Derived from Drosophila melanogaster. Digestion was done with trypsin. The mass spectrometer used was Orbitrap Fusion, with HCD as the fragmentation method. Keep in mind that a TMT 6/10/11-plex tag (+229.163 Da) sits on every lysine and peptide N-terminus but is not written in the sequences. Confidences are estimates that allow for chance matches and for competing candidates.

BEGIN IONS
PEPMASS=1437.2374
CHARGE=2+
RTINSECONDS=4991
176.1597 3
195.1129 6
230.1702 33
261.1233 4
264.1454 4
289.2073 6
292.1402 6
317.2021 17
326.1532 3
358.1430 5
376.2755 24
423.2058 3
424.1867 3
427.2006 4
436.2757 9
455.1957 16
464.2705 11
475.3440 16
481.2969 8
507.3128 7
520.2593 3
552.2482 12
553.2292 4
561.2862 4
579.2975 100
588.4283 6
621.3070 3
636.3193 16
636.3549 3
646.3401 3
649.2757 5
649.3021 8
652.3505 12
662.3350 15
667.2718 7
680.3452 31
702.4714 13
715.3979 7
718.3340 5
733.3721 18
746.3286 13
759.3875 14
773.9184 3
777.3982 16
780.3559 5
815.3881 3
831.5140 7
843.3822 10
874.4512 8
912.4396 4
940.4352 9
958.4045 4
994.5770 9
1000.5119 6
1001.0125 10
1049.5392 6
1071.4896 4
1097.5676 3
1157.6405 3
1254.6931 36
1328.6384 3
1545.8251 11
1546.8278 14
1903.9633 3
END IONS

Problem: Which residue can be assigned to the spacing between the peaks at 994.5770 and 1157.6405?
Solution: A difference of 163.0635 is observed; it matches tyrosine (Y), residue mass 163.0633.

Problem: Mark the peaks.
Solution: 195.1129 int(PP) | 230.1702 whole tag | 261.1233 int(PY) | 289.2073 a1 | 292.1402 int(PGH) | 317.2021 b1 | 326.1532 int(PPM) | 358.1430 int(PME) | 376.2755 y1 | 423.2058 int(PPPM) | 424.1867 int(PYY) | 436.2757 a2 | 455.1957 int(PPME) | 464.2705 b2 | 475.3440 y2 | 520.2593 int(PPPPM) | 552.2482 int(PPPME) | 553.2292 int(PYYE) | 561.2862 b3-H2O | 579.2975 b3 | 588.4283 y3 | 649.2757 int(PMEPGH) | 649.3021 int(PPPPME) | 652.3505 a4 | 662.3350 b4-H2O | 667.2718 int(PYYEN) | 680.3452 b4 | 702.4714 y4 | 759.3875 b5-H2O | 777.3982 b5 | 780.3559 int(PYYENI) | 831.5140 y5 | 874.4512 b6 | 994.5770 y6 | 1000.5119 y15^2 | 1001.0125 y15^2 isotope | 1097.5676 y17^2 | 1157.6405 y7 | 1254.6931 y8 | 1328.6384 b10 | 1545.8251 y11 | 1546.8278 y11 isotope

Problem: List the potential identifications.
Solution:
#1 SFDTPPPPMEPGHPYYENIVK | 99%

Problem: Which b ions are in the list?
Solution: b1, b2, b3, b4, b5, b6 and b10.

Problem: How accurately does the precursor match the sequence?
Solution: m/z (calc) = 1437.2329; error = +3.2 ppm.

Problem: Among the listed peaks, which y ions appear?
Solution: y1, y2, y3, y4, y5, y6, y7, y8, y11, y15 and y17.